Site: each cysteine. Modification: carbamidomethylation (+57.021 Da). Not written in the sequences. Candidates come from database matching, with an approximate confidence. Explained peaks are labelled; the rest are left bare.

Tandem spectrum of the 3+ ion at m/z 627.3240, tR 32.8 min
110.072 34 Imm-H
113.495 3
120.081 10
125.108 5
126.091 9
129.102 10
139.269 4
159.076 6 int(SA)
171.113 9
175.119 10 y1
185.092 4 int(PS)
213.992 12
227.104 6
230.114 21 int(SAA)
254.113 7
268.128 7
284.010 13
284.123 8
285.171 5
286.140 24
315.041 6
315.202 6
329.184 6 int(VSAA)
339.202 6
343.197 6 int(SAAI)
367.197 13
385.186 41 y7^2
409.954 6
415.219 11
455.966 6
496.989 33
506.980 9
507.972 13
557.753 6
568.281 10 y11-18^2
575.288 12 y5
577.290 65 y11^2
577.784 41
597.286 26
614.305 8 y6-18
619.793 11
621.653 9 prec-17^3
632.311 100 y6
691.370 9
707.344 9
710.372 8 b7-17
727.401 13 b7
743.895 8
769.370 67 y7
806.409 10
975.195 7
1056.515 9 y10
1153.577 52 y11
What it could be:
  [+43.0058]-KNVSAAIPSSIHGSANQR	strong
Chemical formula: C77H130N28O27
Calculated mass: 1878.9660 Da
Precursor mass error: -8.4 ppm
Matched intensity: 56%
Cleavages seen: 6 of 17
Protein: V-set and transmembrane domain-containing protein 2A (VSTM2A, Q8TAG5)
Location: 174-191
Measured neutral mass: 1878.950 Da

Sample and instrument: Sample species: Homo sapiens. Enzyme: trypsin. Fragmentation method: HCD.